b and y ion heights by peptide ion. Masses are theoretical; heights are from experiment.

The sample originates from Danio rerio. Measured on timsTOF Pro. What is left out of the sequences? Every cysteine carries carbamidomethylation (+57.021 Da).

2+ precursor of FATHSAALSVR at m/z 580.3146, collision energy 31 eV
219.113/8 (b(2))
274.187/4 (y(2))
320.160/5 (b(3))
361.219/18 (y(3))
457.219/15 (b(4))
474.303/10 (y(4))
544.251/23 (b(5))
545.341/37 (y(5))
615.289/8 (b(6))
616.378/26 (y(6))
686.326/9 (b(7))
703.410/100 (y(7))
799.410/6 (b(8))
840.469/29 (y(8))
886.442/9 (b(9))
941.516/4 (y(9))
1012.553/4 (y(10))

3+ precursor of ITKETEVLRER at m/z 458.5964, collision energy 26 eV
287.177/21 (y(4)++)
304.162/13 (y(2))
336.711/40 (y(5)++)
401.233/19 (y(6)++)
451.756/39 (y(7)++)
460.263/22 (y(3))
516.278/70 (y(8)++)
573.347/22 (y(4))
580.325/100 (y(9)++)
600.335/4 (b(10)++)
630.849/58 (y(10)++)
672.415/9 (y(5))
702.367/11 (b(6))
801.458/14 (y(6))
902.505/21 (y(7))
1031.548/13 (y(8))

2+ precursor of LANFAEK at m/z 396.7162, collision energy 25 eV
276.155/31 (y(2))
299.171/38 (b(3))
347.193/43 (y(3))
494.261/42 (y(4))
608.304/97 (y(5))
679.341/100 (y(6))

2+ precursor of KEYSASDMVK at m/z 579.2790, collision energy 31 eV
258.145/6 (b(2))
377.222/15 (y(3))
421.208/14 (b(3))
492.249/5 (y(4))
508.240/11 (b(4))
579.277/19 (b(5))
579.281/100 (y(5))
650.318/13 (y(6))
666.309/5 (b(6))
737.350/27 (y(7))
781.336/23 (b(7))
900.413/38 (y(8))
912.377/19 (b(8))
1011.445/10 (b(9))
1029.456/12 (y(9))

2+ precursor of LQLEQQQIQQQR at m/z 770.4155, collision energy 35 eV
242.150/51 (b(2))
303.178/19 (y(2))
355.234/57 (b(3))
431.236/100 (y(3))
484.277/16 (b(4))
559.295/54 (y(4))
612.335/27 (b(5))
672.379/49 (y(5))
740.394/17 (b(6))
800.437/34 (y(6))
868.452/7 (b(7))
928.496/54 (y(7))
981.536/16 (b(8))
1056.554/14 (y(8))
1109.595/18 (b(9))
1185.597/20 (y(9))
1237.654/21 (b(10))
1298.681/15 (y(10))
1426.740/5 (y(11))

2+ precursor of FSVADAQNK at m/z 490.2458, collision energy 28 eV
235.108/66 (b(2))
261.156/55 (y(2))
334.176/31 (b(3))
389.214/40 (y(3))
405.213/20 (b(4))
460.251/42 (y(4))
575.278/100 (y(5))
646.315/75 (y(6))
745.384/41 (y(7))
832.416/65 (y(8))
833.379/10 (b(8))

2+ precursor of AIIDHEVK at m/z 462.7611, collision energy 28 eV
246.181/8 (y(2))
298.213/6 (b(3))
375.224/15 (y(3))
413.239/5 (b(4))
512.283/47 (y(4))
550.298/10 (b(5))
627.310/85 (y(5))
679.341/8 (b(6))
740.394/100 (y(6))
778.409/9 (b(7))
853.478/8 (y(7))

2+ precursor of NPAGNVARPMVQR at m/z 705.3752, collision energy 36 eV
212.103/26 (b(2))
283.140/53 (b(3))
303.178/89 (y(2))
340.162/47 (b(4))
402.246/100 (y(3))
454.204/43 (b(5))
553.273/64 (b(6))
624.310/44 (b(7))
630.339/62 (y(5))
780.411/59 (b(8))
857.477/10 (y(7))
956.546/46 (y(8))
1008.504/23 (b(10))
1107.573/12 (b(11))
1235.631/9 (b(12))

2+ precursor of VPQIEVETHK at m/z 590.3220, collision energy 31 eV
197.128/35 (b(2))
284.172/17 (y(2))
325.187/45 (b(3))
385.219/100 (y(3))
438.271/80 (b(4))
514.262/72 (y(4))
567.314/85 (b(5))
613.330/33 (y(5))
742.373/73 (y(6))
795.425/38 (b(7))
855.457/73 (y(7))
983.516/18 (y(8))
1080.568/18 (y(9))

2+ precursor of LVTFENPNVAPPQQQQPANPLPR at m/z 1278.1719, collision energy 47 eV
272.172/86 (y(2))
482.309/42 (y(4))
590.318/31 (b(5))
596.352/62 (y(5))
704.361/41 (b(6))
764.441/72 (y(7))
801.414/56 (b(7))
892.500/45 (y(8))
915.457/44 (b(8))
1014.525/17 (b(9))
1020.559/47 (y(9))
1085.563/30 (b(10))
1148.617/83 (y(10))
1182.615/14 (b(11))
1279.668/14 (b(12))
1470.781/30 (y(13))
1541.818/100 (y(14))

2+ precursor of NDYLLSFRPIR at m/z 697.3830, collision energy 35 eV
230.077/44 (b(2))
385.256/100 (y(3))
393.140/99 (b(3))
506.225/16 (b(4))
541.357/51 (y(4))
619.309/24 (b(5))
688.425/91 (y(5))
775.457/26 (y(6))
853.409/27 (b(7))
888.541/12 (y(7))

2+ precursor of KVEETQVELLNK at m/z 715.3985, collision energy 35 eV
228.171/78 (b(2))
261.156/63 (y(2))
357.213/65 (b(3))
374.240/100 (y(3))
486.256/77 (b(4))
487.324/39 (y(4))
587.304/49 (b(5))
616.366/56 (y(5))
715.362/77 (b(6))
715.435/27 (y(6))
814.430/51 (b(7))
843.493/62 (y(7))
943.473/37 (b(8))
944.541/23 (y(8))
1056.557/54 (b(9))
1073.584/47 (y(9))
1169.641/29 (b(10))
1202.626/32 (y(10))
1283.684/27 (b(11))
1301.695/52 (y(11))

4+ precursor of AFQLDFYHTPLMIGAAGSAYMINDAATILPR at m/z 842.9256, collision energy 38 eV
219.113/12 (b(2))
272.172/34 (y(2))
300.197/14 (y(5)++)
347.171/32 (b(3))
385.256/100 (y(3))
460.255/7 (b(4))
485.769/20 (y(9)++)
498.340/13 (y(4))
542.311/14 (y(10)++)
562.264/15 (b(9)++)
575.282/14 (b(5))
599.388/45 (y(5))
610.790/12 (b(10)++)
667.332/14 (b(11)++)
670.425/50 (y(6))
689.363/14 (y(12)++)
722.351/16 (b(6))
732.853/18 (b(12)++)
741.462/7 (y(7))
768.398/9 (y(14)++)
789.395/12 (b(13)++)
796.909/11 (y(15)++)
817.905/38 (b(14)++)
832.427/3 (y(16)++)
853.424/16 (b(15)++)
856.489/11 (y(8))
867.946/13 (y(17)++)
888.943/12 (b(16)++)
896.457/14 (y(18)++)
917.453/11 (b(17)++)
952.999/10 (y(19)++)
970.532/7 (y(9))
996.488/10 (b(19)++)
1022.473/6 (b(8))
1078.020/17 (b(20)++)
1083.616/7 (y(10))
1123.521/7 (b(9))
1123.587/2 (y(22)++)
1143.540/15 (b(21)++)
1214.656/6 (y(11))
1220.573/7 (b(10))
1333.658/2 (b(11))
1350.135/6 (b(25)++)
1377.719/2 (y(12))

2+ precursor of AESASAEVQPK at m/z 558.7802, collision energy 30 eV
201.087/42 (b(2))
244.166/63 (y(2))
288.119/47 (b(3))
359.156/53 (b(4))
372.224/63 (y(3))
446.188/48 (b(5))
471.293/45 (y(4))
600.335/52 (y(5))
671.372/61 (y(6))
758.404/16 (y(7))
829.441/100 (y(8))
916.473/71 (y(9))
1045.516/19 (y(10))